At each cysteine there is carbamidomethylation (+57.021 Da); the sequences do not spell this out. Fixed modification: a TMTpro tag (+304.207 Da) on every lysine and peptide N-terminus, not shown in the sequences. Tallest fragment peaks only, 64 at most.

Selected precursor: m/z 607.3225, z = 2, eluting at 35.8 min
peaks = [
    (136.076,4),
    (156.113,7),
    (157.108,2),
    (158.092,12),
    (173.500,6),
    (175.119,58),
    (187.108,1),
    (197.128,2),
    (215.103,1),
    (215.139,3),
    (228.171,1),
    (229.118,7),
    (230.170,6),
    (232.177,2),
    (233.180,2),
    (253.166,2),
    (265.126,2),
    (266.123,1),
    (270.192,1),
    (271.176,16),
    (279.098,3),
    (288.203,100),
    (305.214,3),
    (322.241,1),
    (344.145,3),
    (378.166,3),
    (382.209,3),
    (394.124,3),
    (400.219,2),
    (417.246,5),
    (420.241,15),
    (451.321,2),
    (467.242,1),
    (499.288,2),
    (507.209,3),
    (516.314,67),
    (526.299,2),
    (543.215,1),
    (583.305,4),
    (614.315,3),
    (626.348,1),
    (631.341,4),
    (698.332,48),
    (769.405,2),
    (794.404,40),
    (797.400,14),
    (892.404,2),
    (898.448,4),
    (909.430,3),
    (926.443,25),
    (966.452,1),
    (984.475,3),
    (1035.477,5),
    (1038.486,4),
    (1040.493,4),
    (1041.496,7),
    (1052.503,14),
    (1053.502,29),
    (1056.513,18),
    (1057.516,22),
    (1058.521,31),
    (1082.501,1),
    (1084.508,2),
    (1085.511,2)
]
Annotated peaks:
y1: 175.119
y2: 288.203
y3: 417.246
y4: 516.314
y5: 631.341
y6: 794.404
b1: 420.241
b2: 583.305
b3: 698.332
b4: 797.400
b5: 926.443
y1-18: 157.108
y1-17: 158.092
y2-18: 270.192
y2-17: 271.176
y3-17: 400.219
y4-17: 499.288
y5-17: 614.315
a4: 769.405
a5: 898.448
internal-DV-28: 187.108
internal-DV: 215.103
internal-VE: 229.118
internal-YD: 279.098
internal-DVE: 344.145
internal-YDV: 378.166
internal-YDVE: 507.209
imm. Y: 136.076
whole tag: 305.214
First choice: DYDVEIR
Confidence in the match: 0.99
Alternative assignments: none found
Calculated mass: 1212.6311 Da | Bond coverage: 6 of 6 | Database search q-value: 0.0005 | Source protein: Bis(5'-nucleosyl)-tetraphosphatase [asymmetrical] (Nudt2, Q6PEC0) | Residues: 100-106 | Residues the ladder does not order: none

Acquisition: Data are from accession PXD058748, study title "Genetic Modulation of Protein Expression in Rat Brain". The origin of the sample is Rattus norvegicus. Sample conditions: material: whole brain. The enzyme used for digestion was trypsin. Recorded with HCD fragmentation (instrument: Orbitrap Fusion).